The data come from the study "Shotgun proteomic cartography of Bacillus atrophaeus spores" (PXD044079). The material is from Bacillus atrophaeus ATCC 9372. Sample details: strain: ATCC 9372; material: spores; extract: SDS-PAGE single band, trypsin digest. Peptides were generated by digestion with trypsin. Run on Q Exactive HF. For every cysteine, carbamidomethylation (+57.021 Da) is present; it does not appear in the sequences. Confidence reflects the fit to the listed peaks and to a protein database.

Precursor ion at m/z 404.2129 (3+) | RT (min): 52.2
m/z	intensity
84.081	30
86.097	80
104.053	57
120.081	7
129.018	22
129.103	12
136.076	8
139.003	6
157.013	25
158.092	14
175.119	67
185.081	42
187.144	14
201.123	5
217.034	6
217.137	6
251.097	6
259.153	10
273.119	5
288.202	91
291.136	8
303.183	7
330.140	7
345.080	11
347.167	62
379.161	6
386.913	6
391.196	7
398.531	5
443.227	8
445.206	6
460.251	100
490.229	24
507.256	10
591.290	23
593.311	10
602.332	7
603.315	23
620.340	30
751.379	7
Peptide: KTYNLMIGDR
Est. probability: 0.99
Molecular formula: C52H87N15O16S
Calculated monoisotopic mass: 1209.6176 Da
Precursor mass error: -0.6 ppm
Bond coverage: 5 of 9
Species: Bacillus atrophaeus
Neutral mass: 1209.617 Da
Order not shown by the fragments: K1-N4, G8-D9
Interpreted peaks:
460.251 y4
86.097 imm. L/I
175.119 y1
347.167 y3
104.053 imm. M
84.081 imm. K-17
620.340 b5
490.229 b4-17
591.290 y5
603.315 b5-17
158.092 y1-17
507.256 b4
443.227 y4-17
136.076 imm. Y
602.332 b5-18
330.140 y3-17
391.196 int YNL
751.379 b6
379.161 int TYN
273.119 y2-17